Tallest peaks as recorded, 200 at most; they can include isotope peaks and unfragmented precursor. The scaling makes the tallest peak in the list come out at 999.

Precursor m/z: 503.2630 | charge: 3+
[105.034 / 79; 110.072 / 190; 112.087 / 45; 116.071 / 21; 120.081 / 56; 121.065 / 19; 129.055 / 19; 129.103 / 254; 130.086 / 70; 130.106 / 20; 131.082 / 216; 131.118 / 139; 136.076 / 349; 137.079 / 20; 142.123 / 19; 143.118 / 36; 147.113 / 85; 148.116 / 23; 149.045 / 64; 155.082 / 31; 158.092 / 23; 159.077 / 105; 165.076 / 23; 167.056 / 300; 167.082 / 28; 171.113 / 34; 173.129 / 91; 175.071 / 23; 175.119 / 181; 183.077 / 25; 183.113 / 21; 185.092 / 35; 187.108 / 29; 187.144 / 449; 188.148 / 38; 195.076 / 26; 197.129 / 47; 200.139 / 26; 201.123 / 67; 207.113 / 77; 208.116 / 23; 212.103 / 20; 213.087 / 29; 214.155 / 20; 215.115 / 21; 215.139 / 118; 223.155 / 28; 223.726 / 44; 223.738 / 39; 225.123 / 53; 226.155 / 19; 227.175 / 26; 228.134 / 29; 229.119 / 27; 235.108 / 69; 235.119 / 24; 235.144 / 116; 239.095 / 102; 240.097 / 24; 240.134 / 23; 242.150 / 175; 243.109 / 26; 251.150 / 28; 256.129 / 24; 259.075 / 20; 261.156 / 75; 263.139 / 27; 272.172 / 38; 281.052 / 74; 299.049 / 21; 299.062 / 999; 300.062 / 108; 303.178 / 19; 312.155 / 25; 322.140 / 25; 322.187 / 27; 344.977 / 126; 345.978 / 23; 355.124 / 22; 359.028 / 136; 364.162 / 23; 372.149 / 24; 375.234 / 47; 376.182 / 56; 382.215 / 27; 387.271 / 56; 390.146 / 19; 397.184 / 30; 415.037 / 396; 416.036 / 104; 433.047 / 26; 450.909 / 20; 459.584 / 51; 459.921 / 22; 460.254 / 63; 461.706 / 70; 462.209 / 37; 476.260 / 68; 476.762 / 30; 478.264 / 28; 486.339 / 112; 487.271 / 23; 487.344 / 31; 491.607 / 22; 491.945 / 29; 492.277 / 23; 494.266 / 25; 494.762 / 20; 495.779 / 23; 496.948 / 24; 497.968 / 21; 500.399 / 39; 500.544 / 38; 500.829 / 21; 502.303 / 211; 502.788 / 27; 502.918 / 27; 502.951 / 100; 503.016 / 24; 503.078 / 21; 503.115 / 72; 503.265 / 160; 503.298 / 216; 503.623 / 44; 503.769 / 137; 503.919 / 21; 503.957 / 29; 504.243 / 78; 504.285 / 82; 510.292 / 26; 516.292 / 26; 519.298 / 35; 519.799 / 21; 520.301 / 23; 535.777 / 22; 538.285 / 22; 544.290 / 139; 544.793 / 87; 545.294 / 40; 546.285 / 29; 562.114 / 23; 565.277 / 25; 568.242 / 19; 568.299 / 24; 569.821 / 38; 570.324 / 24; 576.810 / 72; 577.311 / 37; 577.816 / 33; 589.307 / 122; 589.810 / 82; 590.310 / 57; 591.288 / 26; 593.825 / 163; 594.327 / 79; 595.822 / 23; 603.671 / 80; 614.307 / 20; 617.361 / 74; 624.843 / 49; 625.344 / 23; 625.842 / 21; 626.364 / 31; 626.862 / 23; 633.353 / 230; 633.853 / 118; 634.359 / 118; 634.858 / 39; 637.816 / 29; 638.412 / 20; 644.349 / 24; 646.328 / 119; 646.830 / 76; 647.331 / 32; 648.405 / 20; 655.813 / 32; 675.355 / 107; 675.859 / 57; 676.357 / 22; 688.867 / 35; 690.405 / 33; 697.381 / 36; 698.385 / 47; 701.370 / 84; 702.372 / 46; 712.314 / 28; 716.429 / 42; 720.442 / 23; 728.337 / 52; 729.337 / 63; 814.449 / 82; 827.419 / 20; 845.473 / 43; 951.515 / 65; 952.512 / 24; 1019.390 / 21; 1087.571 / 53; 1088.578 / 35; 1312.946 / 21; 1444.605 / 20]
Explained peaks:
147.113  y1 +K
261.156  y3 +GG
131.082  y3^2
376.182  y4 +D
617.361  y6 +LK
716.429  y7 +V
845.473  y8 +E
487.271  y9^2 +Q
1087.571  y10 +N
544.290  y10^2
593.825  y11^2 +V
675.355  y12^2 +Y
159.077  b2 +SA
322.140  b3 +Y
129.103  y1-H2O
130.086  y1-NH3
187.108  y2-NH3
478.264  y9-H2O^2
535.777  y10-NH3^2
503.265  prec^3
136.076  imm Y
130.106  y1-H2O isotope
137.079  imm Y isotope
148.116  y1 isotope
544.793  y10^2 isotope
545.294  y10^2 2nd isotope
594.327  y11^2 isotope
675.859  y12^2 isotope
676.357  y12^2 2nd isotope
1088.578  y10 isotope
Peptide call: SAYVNQEVLKDGGK
Estimated confidence: confident
Modified residues: none
Calculated monoisotopic mass: 1506.7678 Da
Precursor mass error: -0.4 ppm
Backbone bonds with an ion: 10 of 13
From protein: Nuclear pore membrane glycoprotein 210 (Gp210, A1Z6H7)
Organism: Drosophila melanogaster
Observed mass: 1506.767 Da

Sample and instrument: Sampled organism(s): Drosophila melanogaster. Sample conditions: strain: S2R+; material: cells; genotype: control knockdown (lacZ dsRNA). The proteins were cleaved with trypsin. The instrument in this experiment was Q Exactive Plus; ions were fragmented by HCD.